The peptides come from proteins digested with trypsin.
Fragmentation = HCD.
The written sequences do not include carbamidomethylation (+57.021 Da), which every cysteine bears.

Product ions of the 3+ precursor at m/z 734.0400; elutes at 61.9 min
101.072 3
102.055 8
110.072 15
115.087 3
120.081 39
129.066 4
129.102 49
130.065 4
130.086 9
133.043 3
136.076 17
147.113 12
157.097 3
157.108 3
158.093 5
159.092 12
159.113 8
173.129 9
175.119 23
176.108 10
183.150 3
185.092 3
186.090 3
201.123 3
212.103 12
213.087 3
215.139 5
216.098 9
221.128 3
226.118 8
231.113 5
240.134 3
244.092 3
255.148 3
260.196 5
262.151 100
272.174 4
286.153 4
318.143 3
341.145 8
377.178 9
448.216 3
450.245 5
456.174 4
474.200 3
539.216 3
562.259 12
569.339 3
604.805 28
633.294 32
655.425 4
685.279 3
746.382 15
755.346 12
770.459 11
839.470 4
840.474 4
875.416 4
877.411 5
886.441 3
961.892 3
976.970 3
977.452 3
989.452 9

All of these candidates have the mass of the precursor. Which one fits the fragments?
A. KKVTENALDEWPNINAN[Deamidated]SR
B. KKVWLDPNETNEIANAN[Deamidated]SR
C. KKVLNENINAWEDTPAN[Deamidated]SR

Candidate B.

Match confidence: 0.99
Ion assignments: 262.151 (y2); 129.102 (b2++); 633.294 (y6); 175.119 (y1); 746.382 (y7); 562.259 (y5); 159.092 (imm W); 212.103 (internal-PN); 770.459 (b6); 216.098 (y4-NH3++); 989.452 (y9); 377.178 (y3); 102.055 (imm E); 341.145 (internal-PNE); 158.093 (y1-NH3); 655.425 (b5); 456.174 (internal-DPNE); 286.153 (internal-VW); 875.416 (y8); 157.108 (y1-H2O); 213.087 (internal-DP); 448.216 (y4); 244.092 (internal-NE); 685.279 (internal-PNETNE); 185.092 (internal-DP-CO)